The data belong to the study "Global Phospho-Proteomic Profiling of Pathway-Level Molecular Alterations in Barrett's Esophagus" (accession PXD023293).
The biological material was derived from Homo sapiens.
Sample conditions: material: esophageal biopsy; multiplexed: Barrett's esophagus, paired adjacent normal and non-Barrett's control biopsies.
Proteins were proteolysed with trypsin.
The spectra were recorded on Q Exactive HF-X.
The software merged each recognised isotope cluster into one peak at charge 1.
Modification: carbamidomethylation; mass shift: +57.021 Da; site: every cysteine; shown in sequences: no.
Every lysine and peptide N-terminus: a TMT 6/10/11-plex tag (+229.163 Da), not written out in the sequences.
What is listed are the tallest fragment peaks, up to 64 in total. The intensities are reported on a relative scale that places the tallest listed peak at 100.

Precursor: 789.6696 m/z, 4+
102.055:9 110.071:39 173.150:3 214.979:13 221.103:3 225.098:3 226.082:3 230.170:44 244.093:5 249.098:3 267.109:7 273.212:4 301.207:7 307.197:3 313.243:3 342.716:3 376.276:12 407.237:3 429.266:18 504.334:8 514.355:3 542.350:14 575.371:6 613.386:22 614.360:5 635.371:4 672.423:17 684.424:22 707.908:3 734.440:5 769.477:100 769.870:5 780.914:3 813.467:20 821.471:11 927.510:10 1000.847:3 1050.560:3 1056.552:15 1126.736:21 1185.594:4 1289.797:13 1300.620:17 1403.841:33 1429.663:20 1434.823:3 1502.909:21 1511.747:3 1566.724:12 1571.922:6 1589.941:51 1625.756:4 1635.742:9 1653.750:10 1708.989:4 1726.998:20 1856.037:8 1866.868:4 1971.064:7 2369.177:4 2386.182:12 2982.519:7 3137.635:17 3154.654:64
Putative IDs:
#1 AQIAAENEEDEHSVNYKPPAQK	0.99
Mods: only the fixed ones | Formula: C129[13C]12H222N33[15N]3O45 | Precursor mass error: -0.3 ppm | Explained intensity: 80% | Protein: Rho GDP-dissociation inhibitor 1 (ARHGDIA, P52565) | Location: 12-33 | Taxon: Homo sapiens | Termini: one end was not made by the enzyme
Fragment matches: 376.276 [y1] | 504.334 [y2] | 575.371 [y3] | 672.423 [y4] | 769.477 [y5] | 1126.736 [y6] | 1289.797 [y7] | 1403.841 [y8] | 1502.909 [y9] | 1589.941 [y10] | 1726.998 [y11] | 1856.037 [y12] | 1971.064 [y13] | 1050.560 [y14^2+] | 301.207 [b1] | 429.266 [b2] | 542.350 [b3] | 613.386 [b4] | 684.424 [b5] | 813.467 [b6] | 927.510 [b7] | 1056.552 [b8] | 1185.594 [b9] | 1300.620 [b10] | 1429.663 [b11] | 1566.724 [b12] | 1653.750 [b13] | 1866.868 [b15] | 1571.922 [y10-H2O] | 1708.989 [y11-H2O] | 1635.742 [b13-H2O] | 2369.177 [b17-H2O] | 273.212 [a1] | 514.355 [a3] | 1625.756 [a13] | 225.098 [int(HS)] | 226.082 [int(EN-H2O)] | 244.093 [int(EN)] | 249.098 [int(EH-H2O)] | 267.109 [int(EH)] | 635.371 [int(NYK)] | 734.440 [int(VNYK)] | 102.055 [imm. E] | 110.071 [imm. H] | 230.170 [tag ion]